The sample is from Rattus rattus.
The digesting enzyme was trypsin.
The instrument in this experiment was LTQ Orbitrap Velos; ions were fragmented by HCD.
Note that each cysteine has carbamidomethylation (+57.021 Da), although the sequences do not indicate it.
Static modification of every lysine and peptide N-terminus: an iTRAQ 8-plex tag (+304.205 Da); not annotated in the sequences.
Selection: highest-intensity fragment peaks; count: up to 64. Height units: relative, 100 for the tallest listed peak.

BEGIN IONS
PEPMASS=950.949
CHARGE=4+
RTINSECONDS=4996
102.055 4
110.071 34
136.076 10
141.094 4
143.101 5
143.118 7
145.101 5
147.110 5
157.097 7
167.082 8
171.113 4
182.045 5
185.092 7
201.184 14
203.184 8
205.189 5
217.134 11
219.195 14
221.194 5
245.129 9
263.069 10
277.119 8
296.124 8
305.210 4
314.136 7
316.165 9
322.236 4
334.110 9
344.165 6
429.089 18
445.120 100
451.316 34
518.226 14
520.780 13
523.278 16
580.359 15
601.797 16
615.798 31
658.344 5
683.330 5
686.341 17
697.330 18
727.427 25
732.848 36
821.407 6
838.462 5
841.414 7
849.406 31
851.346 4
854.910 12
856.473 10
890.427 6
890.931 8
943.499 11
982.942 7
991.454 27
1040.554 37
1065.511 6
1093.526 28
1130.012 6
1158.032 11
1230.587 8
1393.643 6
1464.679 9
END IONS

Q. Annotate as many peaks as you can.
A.
y1 +K	451.32
y2 +E	580.36
y3 +F	727.43
y4 +E	856.47
y5 +S	943.50
y6 +P	1040.55
y6²⁺	520.78
b1 +W[+31.9898]	523.28
b2 +Y	686.34
b3 +Y	849.41
b5 +PF	1093.53
b6 +H	1230.59
b6²⁺	615.80
b7 +Y	1393.64
b7²⁺	697.33
b8 +A	1464.68
b8²⁺	732.85
b10²⁺ +PF	854.91
b11²⁺ +A	890.43
b13²⁺ +SD	991.45
b16²⁺ +FEG	1158.03
y4-H2O	838.46
a2	658.34
a3	821.41
int(GI-CO)	143.12
int(PS-CO)	157.10
int(PS-H2O)	167.08
int(GI)	171.11
int(PS)	185.09
int(PF-CO)	217.13
int(PF)	245.13
int(DM[+15.9949])	263.07
int(FE)	277.12
int(PSE-H2O)	296.12
int(PSE)	314.14
int(APF)	316.17
int(ADM[+15.9949])	334.11
int(PFASD)	518.23
imm(E)	102.06
imm(H)	110.07
imm(Y)	136.08
intact tag	305.21
b11²⁺+i	890.93

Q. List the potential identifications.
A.
  W[+31.9898]YYPFHYAPFASDFEGIADM[+15.9949]PSEFEK | 90%

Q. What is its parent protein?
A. 5'-3' exoribonuclease (Xrn2, A6K799, Rattus norvegicus), residues 562 to 587; it is shared, with other genes numbering 1.